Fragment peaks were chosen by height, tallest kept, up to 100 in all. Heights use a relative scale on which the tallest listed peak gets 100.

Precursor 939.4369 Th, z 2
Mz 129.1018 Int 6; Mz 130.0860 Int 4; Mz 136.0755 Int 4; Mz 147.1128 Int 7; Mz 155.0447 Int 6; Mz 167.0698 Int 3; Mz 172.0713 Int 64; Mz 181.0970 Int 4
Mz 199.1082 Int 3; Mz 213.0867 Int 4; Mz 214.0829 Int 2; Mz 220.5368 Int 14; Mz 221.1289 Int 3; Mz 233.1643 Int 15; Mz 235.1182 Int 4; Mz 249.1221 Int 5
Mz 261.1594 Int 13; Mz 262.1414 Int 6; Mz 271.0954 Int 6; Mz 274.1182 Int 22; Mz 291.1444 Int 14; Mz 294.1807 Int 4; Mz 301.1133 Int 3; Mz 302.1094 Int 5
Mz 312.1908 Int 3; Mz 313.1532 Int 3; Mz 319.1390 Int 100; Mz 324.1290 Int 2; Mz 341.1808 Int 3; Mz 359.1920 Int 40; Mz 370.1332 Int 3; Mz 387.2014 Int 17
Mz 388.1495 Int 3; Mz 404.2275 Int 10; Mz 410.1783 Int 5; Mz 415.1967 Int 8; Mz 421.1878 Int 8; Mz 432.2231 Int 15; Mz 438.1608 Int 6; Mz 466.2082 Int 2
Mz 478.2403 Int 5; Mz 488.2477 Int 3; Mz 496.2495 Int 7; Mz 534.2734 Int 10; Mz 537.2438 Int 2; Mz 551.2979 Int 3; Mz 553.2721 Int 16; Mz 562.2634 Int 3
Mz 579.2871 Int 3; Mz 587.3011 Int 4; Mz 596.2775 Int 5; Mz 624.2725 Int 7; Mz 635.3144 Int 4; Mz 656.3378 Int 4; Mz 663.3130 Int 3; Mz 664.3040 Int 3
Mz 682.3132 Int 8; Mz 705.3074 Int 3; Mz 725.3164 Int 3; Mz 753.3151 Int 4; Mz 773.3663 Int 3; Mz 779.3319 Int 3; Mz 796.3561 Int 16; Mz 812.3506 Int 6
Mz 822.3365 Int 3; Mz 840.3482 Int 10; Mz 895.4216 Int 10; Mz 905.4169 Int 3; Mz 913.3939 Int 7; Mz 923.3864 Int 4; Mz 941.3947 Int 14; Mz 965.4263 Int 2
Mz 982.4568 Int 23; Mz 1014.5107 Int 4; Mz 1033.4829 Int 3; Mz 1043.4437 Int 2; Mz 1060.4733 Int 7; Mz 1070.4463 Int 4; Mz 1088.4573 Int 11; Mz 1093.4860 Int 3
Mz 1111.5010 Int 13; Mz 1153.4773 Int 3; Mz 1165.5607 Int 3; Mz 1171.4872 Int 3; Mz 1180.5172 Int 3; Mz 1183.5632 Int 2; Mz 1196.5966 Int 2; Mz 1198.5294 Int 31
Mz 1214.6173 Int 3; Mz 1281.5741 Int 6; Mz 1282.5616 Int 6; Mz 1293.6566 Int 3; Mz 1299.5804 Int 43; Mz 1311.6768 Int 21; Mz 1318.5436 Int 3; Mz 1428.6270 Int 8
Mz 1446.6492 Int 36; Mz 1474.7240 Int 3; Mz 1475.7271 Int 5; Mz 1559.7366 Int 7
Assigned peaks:
  147.1128 y1 +K
  262.1414 y2 +D
  359.1920 y3 +P
  496.2495 y4 +H
  553.2721 y5 +G
  682.3132 y6 +E
  796.3561 y7 +N
  895.4216 y8 +V
  982.4568 y9 +S
  1111.5010 y10 +E
  1198.5294 y11 +S
  1299.5804 y12 +T
  1446.6492 y13 +F
  1559.7366 y14 +L
  172.0713 b2 +GN
  319.1390 b3 +F
  432.2231 b4 +L
  579.2871 b5 +F
  129.1018 y1-H2O
  130.0860 y1-NH3
  341.1808 y3-H2O
  478.2403 y4-H2O
  664.3040 y6-H2O
  779.3319 y7-NH3
  1093.4860 y10-H2O
  1180.5172 y11-H2O
  1281.5741 y12-H2O
  1282.5616 y12-NH3
  1428.6270 y13-H2O
  155.0447 b2-NH3
  302.1094 b3-NH3
  415.1967 b4-NH3
  562.2634 b5-NH3
  663.3130 b6-NH3
  965.4263 b9-H2O
  291.1444 a3
  404.2275 a4
  551.2979 a5
  213.0867 int(PD)
  221.1289 int(FT-CO)
  233.1643 int(FL-CO)
  235.1182 int(HP)
  249.1221 int(FT)
  261.1594 int(FL)
  301.1133 int(NEG)
  324.1290 int(EGH)
Rank 1: GNFLFTSESVNEGHPDK
Est. probability: 99%
Monoisotopic mass: 1876.8592 Da | Mass error: +0.0 ppm | Intensity explained: 67% | Bond coverage: 15 of 16 | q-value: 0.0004 | From protein: S-adenosylmethionine synthase (PF3D7_0922200, Q7K6A4) | Location: 9-25 | Order taken from the database: G1-N2

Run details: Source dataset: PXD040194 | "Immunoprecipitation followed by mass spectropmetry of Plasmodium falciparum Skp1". Sample from Plasmodium falciparum 3D7. For digestion, trypsin was used. MS2 spectra: HCD, acquired on Q Exactive HF.